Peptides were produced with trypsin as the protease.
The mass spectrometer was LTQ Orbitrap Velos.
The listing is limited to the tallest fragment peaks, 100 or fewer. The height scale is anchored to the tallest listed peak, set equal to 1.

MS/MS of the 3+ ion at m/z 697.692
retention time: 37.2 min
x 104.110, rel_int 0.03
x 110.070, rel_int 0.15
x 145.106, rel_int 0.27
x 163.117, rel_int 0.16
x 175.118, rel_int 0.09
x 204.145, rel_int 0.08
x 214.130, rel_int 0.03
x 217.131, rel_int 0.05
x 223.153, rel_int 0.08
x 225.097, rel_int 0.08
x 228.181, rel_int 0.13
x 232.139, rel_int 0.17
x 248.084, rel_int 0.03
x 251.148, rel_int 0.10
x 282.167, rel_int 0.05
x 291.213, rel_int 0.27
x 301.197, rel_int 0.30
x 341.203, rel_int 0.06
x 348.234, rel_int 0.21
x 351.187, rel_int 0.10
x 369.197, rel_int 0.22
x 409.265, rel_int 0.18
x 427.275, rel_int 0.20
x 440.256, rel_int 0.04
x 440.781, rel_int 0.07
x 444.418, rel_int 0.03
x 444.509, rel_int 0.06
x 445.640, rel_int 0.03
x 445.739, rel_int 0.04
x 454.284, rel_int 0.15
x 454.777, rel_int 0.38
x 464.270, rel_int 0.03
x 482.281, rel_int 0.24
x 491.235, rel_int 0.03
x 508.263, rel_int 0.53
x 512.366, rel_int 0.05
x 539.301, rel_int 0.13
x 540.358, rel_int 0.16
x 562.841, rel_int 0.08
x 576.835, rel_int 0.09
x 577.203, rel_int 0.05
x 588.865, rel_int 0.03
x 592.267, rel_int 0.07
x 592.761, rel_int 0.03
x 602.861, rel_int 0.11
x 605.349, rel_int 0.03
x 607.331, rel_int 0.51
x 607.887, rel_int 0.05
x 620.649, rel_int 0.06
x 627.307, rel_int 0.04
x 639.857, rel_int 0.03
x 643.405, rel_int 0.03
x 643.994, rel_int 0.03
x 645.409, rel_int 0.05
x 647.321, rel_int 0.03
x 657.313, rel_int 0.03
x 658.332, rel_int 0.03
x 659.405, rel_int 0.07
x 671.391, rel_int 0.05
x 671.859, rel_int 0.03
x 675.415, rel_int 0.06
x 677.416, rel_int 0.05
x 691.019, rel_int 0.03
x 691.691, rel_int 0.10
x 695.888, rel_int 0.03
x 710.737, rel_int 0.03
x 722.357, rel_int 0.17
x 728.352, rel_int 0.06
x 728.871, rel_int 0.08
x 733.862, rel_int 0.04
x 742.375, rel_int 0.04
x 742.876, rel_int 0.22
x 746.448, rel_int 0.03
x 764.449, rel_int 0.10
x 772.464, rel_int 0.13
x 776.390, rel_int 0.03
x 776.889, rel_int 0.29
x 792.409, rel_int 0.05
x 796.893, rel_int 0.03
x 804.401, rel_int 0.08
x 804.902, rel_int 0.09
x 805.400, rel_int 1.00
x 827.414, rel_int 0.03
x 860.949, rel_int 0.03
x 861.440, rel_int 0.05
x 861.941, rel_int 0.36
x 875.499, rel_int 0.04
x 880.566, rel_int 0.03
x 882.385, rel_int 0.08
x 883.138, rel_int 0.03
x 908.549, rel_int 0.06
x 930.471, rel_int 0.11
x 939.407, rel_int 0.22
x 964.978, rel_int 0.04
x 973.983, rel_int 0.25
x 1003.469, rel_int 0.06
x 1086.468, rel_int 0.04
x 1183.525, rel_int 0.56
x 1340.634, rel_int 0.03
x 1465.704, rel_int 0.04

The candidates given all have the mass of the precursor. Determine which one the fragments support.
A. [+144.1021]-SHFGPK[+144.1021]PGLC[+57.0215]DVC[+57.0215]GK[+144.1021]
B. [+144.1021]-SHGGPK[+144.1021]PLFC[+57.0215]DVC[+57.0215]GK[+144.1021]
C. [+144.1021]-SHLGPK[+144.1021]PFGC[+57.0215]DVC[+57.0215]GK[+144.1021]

C, sequence [+144.1021]-SHLGPK[+144.1021]PFGC[+57.0215]DVC[+57.0215]GK[+144.1021]. A count of matched b and y ions gives 13 for A, 14 for B and 24 for C.

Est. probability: 90%
Labelled peaks: immonium H (110.070) | tag ion (145.106) | a1 (204.145) | int HL-CO (223.153) | b1 (232.139) | int HL (251.148) | y1 (291.213) | a2 (341.203) | y2 (348.234) | b2-H2O (351.187) | b2 (369.197) | int GPK[+144.1021] (427.275) | a3 (454.284) | b6^2+ (454.777) | b3-H2O (464.270) | b3 (482.281) | y3-NH3 (491.235) | y3 (508.263) | b4 (539.301) | int LGPK[+144.1021] (540.358) | b8^2+ (576.835) | int PFGC[+57.0215]D (577.203) | y9^2+ (592.267) | y9^2+ iso1 (592.761) | b9^2+ (605.349) | y4 (607.331) | y14^3+ (620.649) | int PK[+144.1021]PFG (671.391) | prec-H2O^3+ (691.691) | y5 (722.357) | b11^2+ (742.876) | y11^2+ (776.889) | b12^2+ (792.409) | y12-NH3^2+ (796.893) | y12^2+ (805.400) | y13^2+ (861.941) | y6 (882.385) | b6 (908.549) | y14^2+ (930.471) | y7 (939.407) | y8 (1086.468) | y9 (1183.525)